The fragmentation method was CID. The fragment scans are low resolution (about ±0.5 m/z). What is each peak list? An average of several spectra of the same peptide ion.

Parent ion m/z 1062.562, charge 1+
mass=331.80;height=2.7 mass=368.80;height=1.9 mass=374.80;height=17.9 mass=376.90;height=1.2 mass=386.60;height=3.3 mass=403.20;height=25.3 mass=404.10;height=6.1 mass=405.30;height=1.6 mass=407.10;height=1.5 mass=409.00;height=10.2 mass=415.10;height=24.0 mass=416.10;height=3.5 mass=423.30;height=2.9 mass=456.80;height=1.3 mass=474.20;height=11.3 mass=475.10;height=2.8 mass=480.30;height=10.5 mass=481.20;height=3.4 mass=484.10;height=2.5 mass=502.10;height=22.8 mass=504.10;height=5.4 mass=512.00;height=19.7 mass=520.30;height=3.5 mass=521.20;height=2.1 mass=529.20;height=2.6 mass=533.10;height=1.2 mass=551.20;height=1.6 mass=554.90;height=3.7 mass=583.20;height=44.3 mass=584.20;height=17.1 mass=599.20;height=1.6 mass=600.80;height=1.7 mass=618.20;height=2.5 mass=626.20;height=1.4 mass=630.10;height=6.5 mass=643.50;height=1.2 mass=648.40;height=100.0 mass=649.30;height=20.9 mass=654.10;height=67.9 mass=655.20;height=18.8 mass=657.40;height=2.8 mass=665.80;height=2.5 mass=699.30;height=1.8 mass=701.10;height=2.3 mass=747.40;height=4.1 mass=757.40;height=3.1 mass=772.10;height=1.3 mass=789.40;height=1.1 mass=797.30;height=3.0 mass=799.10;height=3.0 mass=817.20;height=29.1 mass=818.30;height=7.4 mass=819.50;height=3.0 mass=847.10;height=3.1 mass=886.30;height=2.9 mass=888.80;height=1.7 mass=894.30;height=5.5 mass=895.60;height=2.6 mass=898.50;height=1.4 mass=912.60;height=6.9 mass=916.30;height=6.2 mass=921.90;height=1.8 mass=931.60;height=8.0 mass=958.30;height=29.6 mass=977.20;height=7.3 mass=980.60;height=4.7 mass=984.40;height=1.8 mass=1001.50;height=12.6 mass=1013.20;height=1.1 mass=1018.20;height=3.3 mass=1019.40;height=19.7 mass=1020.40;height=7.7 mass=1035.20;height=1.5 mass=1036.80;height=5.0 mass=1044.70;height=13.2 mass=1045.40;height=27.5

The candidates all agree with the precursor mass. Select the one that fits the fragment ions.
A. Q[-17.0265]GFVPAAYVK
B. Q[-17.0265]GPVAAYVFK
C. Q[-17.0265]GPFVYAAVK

Q[-17.0265]GFVPAAYVK, option A.

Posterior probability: 99%
Annotation: 409.00 is y3; 415.10 is b4; 416.10 is b4 M+1; 480.30 is y4; 481.20 is y4 M+1; 512.00 is b5; 583.20 is b6; 584.20 is b6 M+1; 648.40 is y6; 649.30 is y6 M+1; 654.10 is b7; 655.20 is b7 M+1; 817.20 is b8; 818.30 is b8 M+1; 1045.40 is precursor-NH3